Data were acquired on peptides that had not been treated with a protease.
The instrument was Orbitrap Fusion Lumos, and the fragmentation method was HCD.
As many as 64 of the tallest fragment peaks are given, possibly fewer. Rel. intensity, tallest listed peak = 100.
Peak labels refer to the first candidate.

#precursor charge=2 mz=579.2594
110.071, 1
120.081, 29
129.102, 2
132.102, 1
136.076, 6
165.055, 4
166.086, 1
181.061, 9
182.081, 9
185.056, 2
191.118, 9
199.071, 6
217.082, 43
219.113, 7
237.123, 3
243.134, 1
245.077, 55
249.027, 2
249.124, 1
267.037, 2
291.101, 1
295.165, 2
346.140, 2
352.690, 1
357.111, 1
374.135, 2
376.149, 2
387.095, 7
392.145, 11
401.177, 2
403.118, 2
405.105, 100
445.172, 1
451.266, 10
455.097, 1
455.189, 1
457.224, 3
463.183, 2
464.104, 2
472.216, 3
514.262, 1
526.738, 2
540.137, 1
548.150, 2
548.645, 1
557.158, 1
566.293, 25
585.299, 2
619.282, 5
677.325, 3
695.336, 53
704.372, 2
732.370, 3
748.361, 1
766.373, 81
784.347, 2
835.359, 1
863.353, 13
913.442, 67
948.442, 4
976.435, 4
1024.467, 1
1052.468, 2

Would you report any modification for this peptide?
No, none.

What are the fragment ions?
y1	182.081
y2	295.165
y3	451.266
y4	566.293
y5	695.336
y6	766.373
y7	913.442
y7++	457.224
b2	245.077
b3	392.145
b4	463.183
b7	863.353
b8	976.435
y5-H2O	677.325
y6-H2O	748.361
y8-H2O	1024.467
b3-H2O	374.135
b4-H2O	445.172
a2	217.082
a7	835.359
a8	948.442
int(FA-CO)	191.118
int(FA)	219.113
int(EDR)	401.177
int(AEDR)	472.216
int(EDRI)	514.262
imm F	120.081
imm Y	136.076

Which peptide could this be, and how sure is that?
DEFAEDRIY - confident

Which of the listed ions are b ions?
b2, b3, b4, b7 and b8.

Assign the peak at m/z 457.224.
m/z 457.224 is y7++: the last 7 residues (FAEDRIY), charge 2+.

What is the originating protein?
Acetyl-CoA carboxylase 2 (ACACB, O00763), residues 1481 to 1489.